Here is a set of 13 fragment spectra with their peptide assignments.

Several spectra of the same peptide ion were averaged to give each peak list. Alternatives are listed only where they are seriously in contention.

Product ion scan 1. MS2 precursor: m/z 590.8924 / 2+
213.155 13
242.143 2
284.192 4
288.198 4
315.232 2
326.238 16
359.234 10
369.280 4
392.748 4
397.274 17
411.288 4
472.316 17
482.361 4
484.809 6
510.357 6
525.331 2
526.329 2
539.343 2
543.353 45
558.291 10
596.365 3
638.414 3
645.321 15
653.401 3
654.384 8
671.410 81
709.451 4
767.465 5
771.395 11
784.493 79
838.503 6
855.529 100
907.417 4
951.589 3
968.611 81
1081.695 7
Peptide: VLLALQALALR (99%)
Assignments:
213.16 b2+
242.14 internal LQ
288.20 y2+
326.24 b3+
359.23 y3+
369.28 a4+
392.75 y7++
397.27 b4+
411.29 internal LLAL
472.32 y4+
482.36 a5+
484.81 y9++
510.36 b5+
526.33 y5-NH3+
543.35 y5+
638.41 b6+
654.38 y6-NH3+
671.41 y6+
709.45 b7+
767.47 y7-NH3+
784.49 y7+
838.50 y8-NH3+
855.53 y8+
951.59 y9-NH3+
968.61 y9+
1081.70 y10+

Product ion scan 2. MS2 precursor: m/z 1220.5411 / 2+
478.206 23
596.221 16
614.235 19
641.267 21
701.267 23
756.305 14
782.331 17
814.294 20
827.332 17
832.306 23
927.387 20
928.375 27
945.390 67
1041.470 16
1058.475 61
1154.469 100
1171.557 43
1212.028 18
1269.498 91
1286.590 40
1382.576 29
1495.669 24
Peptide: YYASESMLLLDPETGEYSDEK (99%)
Assignments:
478.21 y4+
596.22 b5-H2O+
614.24 b5+
641.27 y5+
701.27 b6+
814.29 b7-H2O+
827.33 y7+
832.31 b7+
927.39 b8-H2O+
928.38 y8+
945.39 b8+
1058.48 b9+
1154.47 y10+
1171.56 b10+
1269.50 y11+
1286.59 b11+
1382.58 y12+
1495.67 y13+

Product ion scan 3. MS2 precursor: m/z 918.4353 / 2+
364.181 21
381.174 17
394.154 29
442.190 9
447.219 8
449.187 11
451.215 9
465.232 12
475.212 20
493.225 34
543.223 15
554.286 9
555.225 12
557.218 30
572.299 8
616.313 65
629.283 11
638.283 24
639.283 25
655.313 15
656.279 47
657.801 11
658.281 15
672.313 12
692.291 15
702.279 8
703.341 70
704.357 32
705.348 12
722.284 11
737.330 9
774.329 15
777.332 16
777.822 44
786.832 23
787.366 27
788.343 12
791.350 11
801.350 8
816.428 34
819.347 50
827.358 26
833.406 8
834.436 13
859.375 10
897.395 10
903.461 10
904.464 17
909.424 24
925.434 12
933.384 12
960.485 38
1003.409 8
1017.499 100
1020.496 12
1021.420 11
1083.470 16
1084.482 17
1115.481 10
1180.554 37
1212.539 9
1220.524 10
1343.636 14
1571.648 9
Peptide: YVTEYYGGSLSPLC[+57.0215]AR (99%)
Assignments:
364.18 b3+
394.15 internal TEY
465.23 a4+
475.21 b4-H2O+
493.23 b4+
557.22 internal TEYY
616.31 y5+
638.28 b5-H2O+
656.28 b5+
672.31 y12++
703.34 y6+
787.37 y14++
791.35 a6+
801.35 b6-H2O+
816.43 y7+
819.35 b6+
903.46 y8+
909.42 prec-H2O++
933.38 b8+
960.49 y9+
1017.50 y10+
1115.48 b10-H2O+
1180.55 y11+
1220.52 b11+
1343.64 y12+

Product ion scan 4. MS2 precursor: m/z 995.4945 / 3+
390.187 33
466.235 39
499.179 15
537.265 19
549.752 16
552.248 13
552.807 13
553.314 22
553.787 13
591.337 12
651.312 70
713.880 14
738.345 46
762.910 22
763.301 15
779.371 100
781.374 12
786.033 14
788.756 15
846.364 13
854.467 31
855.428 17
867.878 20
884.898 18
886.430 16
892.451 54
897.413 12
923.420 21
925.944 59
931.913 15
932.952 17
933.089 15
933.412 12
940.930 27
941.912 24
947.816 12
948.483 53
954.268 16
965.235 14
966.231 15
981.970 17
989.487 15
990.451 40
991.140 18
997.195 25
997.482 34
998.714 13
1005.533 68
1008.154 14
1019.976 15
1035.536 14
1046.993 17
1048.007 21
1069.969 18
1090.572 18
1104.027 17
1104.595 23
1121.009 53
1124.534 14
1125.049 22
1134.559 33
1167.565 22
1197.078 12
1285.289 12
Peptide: VEHWVSPLWPNDGDTFVLLQNAAYGR (99%)
Assignments:
390.19 y7++
466.24 y4+
499.18 internal PNDGD
537.27 y5+
552.25 b4+
552.81 y10++
651.31 b5+
738.35 b6+
779.37 y7+
892.45 y8+
925.94 y17++
931.91 b16-H2O++
940.93 b16++
948.48 b8+
989.49 prec-H2O+++
990.45 b17++
1005.53 y9+
1046.99 b18++
1104.60 y10+
1134.56 b9+
1167.57 b20++

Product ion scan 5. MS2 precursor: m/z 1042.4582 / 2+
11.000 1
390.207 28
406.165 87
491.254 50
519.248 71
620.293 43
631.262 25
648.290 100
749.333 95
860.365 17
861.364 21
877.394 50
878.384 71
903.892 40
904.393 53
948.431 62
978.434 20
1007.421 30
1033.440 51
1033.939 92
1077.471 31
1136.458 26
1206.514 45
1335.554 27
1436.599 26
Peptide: YNQLETEEEAQEETGWK (99%)
Assignments:
390.21 y3+
406.17 b3+
491.25 y4+
519.25 b4+
620.29 y5+
631.26 b5-NH3+
648.29 b5+
749.33 b6+
860.37 b7-H2O+
877.39 y7+
878.38 b7+
903.89 y15++
904.39 y15++ iso1
948.43 y8+
1007.42 b8+
1033.44 prec-H2O++
1033.94 prec-NH3++
1077.47 y9+
1136.46 b9+
1206.51 y10+
1335.55 b11+
1436.60 y12+

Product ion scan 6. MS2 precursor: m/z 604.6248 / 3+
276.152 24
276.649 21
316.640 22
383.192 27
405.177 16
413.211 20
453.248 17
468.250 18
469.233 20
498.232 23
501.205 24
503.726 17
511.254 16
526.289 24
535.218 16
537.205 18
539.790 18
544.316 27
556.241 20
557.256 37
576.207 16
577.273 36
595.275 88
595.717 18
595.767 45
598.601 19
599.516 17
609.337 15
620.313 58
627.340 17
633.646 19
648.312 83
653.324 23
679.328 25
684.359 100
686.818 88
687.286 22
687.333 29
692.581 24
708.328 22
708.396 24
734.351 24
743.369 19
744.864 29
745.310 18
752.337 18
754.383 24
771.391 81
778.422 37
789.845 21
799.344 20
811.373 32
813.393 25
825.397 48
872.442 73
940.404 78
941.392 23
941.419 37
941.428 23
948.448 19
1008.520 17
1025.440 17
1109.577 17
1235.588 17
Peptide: YYIHAYETSGTLHEK (99%)
Assignments:
276.15 y2+
413.21 y3+
501.21 internal HAYE
526.29 y4+
577.27 b4+
598.60 prec-H2O+++
609.34 y5-H2O+
620.31 a5+
627.34 y5+
648.31 b5+
684.36 y6+
686.82 y12++
734.35 y13-H2O++
743.37 y13++
754.38 y7-NH3+
771.39 y7+
811.37 b6+
872.44 y8+
940.40 b7+
941.39 b7+ iso1
941.42 b7+ iso1
1235.59 y11+

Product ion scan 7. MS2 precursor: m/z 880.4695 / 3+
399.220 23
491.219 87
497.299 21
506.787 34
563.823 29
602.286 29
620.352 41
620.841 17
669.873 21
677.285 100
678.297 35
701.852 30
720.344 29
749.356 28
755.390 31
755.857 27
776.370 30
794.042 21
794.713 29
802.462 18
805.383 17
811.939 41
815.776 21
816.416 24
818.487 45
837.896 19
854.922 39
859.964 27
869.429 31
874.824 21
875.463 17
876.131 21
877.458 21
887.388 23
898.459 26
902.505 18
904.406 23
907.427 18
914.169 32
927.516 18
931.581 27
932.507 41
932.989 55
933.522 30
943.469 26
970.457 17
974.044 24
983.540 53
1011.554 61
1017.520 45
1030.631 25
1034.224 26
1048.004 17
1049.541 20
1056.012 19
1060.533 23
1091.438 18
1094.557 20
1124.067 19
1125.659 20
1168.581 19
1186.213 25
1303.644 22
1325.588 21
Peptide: VRPVPDSFIINVGDLIQVWSNDR (90%)
Assignments:
399.22 internal GDLI
491.22 y4+
677.29 y5+
678.30 y5+ iso1
749.36 y13-H2O++
755.39 b14++
776.37 y6+
811.94 b15++
859.96 b16-NH3++
874.82 prec-NH3+++
887.39 y7-NH3+
898.46 b8+
904.41 y7+
932.51 b17++
1011.55 b9+
1017.52 y8+
1094.56 y19++

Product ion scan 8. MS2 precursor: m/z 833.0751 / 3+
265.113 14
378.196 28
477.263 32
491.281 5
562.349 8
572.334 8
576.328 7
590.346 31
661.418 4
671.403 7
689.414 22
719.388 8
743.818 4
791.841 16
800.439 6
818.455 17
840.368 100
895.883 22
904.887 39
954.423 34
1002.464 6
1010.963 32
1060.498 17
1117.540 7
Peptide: TYIVLVEPPPAHTHEDDEAAHR (90%)
Assignments:
265.11 b2+
378.20 b3+
477.26 b4+
562.35 a5+
572.33 b5-H2O+
590.35 b5+
661.42 a6+
671.40 b6-H2O+
689.41 b6+
791.84 y14++
800.44 b7-H2O+
818.46 b7+
840.37 y15++
895.88 y16-H2O++
904.89 y16++
954.42 y17++
1010.96 y18++
1060.50 y19++

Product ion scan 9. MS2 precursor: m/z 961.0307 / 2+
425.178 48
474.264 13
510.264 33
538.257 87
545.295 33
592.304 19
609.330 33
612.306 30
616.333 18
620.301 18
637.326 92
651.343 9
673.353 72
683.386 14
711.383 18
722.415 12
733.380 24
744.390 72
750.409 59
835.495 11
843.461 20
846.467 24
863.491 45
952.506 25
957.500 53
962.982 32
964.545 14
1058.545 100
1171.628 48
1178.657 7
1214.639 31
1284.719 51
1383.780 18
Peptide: YFNLVLITNVAGAGDVVR (99%)
Assignments:
425.18 b3+
474.26 internal FNLV
510.26 a4+
538.26 b4+
545.30 y5+
609.33 a5+
616.33 y6+
620.30 b5-NH3+
637.33 b5+
673.35 y7+
683.39 y14-H2O++
722.42 a6+
733.38 b6-NH3+
744.39 y8+
750.41 b6+
835.50 a7+
843.46 y9+
846.47 b7-NH3+
863.49 b7+
952.51 prec-NH3++
957.50 y10+
964.55 b8+
1058.55 y11+
1171.63 y12+
1284.72 y13+
1383.78 y14+

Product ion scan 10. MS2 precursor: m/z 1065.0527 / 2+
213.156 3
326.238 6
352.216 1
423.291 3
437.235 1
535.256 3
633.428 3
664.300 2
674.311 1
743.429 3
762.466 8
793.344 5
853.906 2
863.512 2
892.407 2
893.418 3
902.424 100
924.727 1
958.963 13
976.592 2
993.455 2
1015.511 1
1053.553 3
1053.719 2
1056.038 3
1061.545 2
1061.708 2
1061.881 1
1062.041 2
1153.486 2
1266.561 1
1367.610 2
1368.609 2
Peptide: VLLPPLETLC[+57.0215]TVEETC[+57.0215]VR (99%)
Assignments:
213.16 b2+
326.24 b3+
423.29 b4+
437.24 internal PPLE
535.26 y4+
633.43 b6+
664.30 y5+
762.47 b7+
793.34 y6+
853.91 y14++
863.51 b8+
892.41 y7+
893.42 y15-H2O++
902.42 y15++
958.96 y16++
976.59 b9+
993.46 y8+
1015.51 y17++
1056.04 prec-H2O++
1153.49 y9+
1266.56 y10+
1367.61 y11+
1368.61 y11+ iso1

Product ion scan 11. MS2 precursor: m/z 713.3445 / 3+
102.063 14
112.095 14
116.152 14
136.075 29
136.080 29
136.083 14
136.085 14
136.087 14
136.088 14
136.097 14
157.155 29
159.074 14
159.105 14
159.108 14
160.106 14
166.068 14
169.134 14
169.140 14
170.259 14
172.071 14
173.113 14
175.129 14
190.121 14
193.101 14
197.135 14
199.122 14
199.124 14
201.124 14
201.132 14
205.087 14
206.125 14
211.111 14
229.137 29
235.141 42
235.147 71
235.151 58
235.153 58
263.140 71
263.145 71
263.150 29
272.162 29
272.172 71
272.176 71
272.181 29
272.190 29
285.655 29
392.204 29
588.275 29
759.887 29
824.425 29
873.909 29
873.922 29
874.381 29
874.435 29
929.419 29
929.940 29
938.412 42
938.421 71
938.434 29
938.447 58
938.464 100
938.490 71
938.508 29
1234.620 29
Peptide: YVEVEERPIGSEYWEPR (90%)
Assignments:
136.08 Imm-Y
235.15 a2+
263.14 b2+
272.17 y2+
759.89 y12++
873.92 y14++
874.44 y14++ iso1
929.42 y15-H2O++
929.94 y15-NH3++
938.45 y15++

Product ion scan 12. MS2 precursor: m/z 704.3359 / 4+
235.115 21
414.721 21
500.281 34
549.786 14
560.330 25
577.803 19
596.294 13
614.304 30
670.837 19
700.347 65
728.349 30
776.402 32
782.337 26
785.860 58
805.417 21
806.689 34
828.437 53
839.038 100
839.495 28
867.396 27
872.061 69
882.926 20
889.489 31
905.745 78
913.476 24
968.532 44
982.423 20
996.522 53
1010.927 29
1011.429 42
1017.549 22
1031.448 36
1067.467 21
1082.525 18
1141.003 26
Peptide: VTVPHFLGDDYDDEGHQLSEAISAAK (99%)
Assignments:
235.12 internal PH
560.33 y6+
577.80 y11++
670.84 y13++
728.35 y14++
776.40 y8+
785.86 y15++
806.69 y22+++
839.04 y23+++
867.40 y16++
872.06 y24+++
889.49 y9+
905.75 y25+++
982.42 y18++
1010.93 y19++
1011.43 b18-NH3++
1017.55 y10+
1067.47 y20++
1141.00 y21++

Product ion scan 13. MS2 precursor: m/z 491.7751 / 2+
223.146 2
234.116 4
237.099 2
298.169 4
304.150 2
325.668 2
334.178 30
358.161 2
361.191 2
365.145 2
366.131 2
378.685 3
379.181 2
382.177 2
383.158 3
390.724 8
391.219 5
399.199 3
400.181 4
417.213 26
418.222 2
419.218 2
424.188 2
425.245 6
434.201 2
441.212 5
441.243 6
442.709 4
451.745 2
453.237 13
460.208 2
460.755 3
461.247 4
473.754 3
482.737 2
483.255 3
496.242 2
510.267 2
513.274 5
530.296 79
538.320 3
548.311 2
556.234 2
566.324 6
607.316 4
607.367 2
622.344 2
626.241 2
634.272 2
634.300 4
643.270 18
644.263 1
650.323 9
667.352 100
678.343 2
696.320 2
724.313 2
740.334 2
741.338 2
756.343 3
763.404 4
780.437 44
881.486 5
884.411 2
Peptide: TTIHIQNR (99%)
Assignments:
298.17 b3-H2O+
325.67 y5-NH3++
334.18 y5++
390.72 y6++
399.20 y3-H2O+
400.18 y3-NH3+
417.21 y3+
418.22 y3+ iso1
425.25 a4+
441.24 y7++
453.24 b4+
483.26 prec-NH3++
513.27 y4-NH3+
530.30 y4+
538.32 a5+
548.31 b5-H2O+
566.32 b5+
650.32 y5-NH3+
667.35 y5+
763.40 y6-NH3+
780.44 y6+
881.49 y7+

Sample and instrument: The sample comes from Zea mays. Fragmentation: CID.